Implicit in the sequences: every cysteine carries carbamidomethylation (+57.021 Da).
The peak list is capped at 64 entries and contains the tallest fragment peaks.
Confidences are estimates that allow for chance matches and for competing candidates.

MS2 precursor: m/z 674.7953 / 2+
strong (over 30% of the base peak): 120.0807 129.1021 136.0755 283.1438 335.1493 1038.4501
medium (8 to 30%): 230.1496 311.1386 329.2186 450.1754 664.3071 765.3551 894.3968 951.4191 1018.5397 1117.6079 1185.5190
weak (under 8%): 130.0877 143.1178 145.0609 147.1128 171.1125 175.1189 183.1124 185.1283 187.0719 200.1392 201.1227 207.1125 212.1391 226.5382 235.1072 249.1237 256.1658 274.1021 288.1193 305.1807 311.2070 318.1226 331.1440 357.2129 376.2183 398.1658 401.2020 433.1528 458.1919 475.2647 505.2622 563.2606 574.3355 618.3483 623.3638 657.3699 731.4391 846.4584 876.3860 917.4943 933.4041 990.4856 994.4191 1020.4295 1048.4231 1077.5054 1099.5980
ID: YFSGETTIDCR, firm
Modified residues: only the fixed ones
Chemical formula: C57H85N15O21S
Calculated monoisotopic mass: 1347.5765 Da
Precursor error: -0.3 ppm
Explained intensity: 70%
Bond coverage: 10 of 10
Organism: Fervidobacterium pennivorans
Residues whose order the peaks leave open: none
Peak labels:
mz,ion
120.0807,imm. F
136.0755,imm. Y
145.0609,SG internal
175.1189,y1
187.0719,GE internal
207.1125,FS-CO internal
235.1072,FS internal
274.1021,SGE internal
283.1438,a2
288.1193,GET internal
311.1386,b2
318.1226,y2-NH3
335.1493,y2
433.1528,y3-NH3
450.1754,y3
563.2606,y4
664.3071,y5
765.3551,y6
876.3860,y7-H2O
894.3968,y7
933.4041,y8-H2O
951.4191,y8
1038.4501,y9
1185.5190,y10

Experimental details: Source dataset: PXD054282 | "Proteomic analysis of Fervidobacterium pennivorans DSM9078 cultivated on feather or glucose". The sample was obtained from Fervidobacterium pennivorans DSM 9078. The sample: strain: DSM 9078; genome: CP003260. The proteins underwent trypsin digestion. For these measurements the instrument was Orbitrap Exploris 480.